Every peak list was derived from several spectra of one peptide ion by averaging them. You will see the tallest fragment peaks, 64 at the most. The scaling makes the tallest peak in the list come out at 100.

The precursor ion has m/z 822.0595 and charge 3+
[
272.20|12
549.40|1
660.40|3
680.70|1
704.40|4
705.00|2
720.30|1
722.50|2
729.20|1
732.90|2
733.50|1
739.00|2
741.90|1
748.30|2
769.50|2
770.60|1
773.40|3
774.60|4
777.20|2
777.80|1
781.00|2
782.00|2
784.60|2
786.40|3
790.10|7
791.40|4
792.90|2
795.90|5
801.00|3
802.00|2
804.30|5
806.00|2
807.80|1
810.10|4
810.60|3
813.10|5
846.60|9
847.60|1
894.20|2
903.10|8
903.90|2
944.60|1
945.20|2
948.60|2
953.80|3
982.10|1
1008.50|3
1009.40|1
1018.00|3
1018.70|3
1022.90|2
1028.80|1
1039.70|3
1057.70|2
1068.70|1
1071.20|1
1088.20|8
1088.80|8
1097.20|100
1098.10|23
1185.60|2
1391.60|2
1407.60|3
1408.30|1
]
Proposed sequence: SAHLSHLFDHFDGNIITGDDPR 0.99
Monoisotopic mass: 2463.1567 Da | Intensity explained: 58% | Bond coverage: 8 of 21 | Taxon: Schizosaccharomyces pombe
Interpreted peaks: {"272.20": "y2+", "773.40": "y7+", "786.40": "y14++", "1008.50": "b9+", "1407.60": "b12+", "704.40": "b12++", "790.10": "b14++", "846.60": "b15++", "903.10": "b16++", "1039.70": "b19++", "1097.20": "b20++", "1088.20": "b20-H2O++", "1088.80": "b20-NH3++", "1009.40": "b9+ M+1"}

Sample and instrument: Sample from Schizosaccharomyces pombe. Fragmentation | CID. The fragment scans are low resolution (about ±0.5 m/z).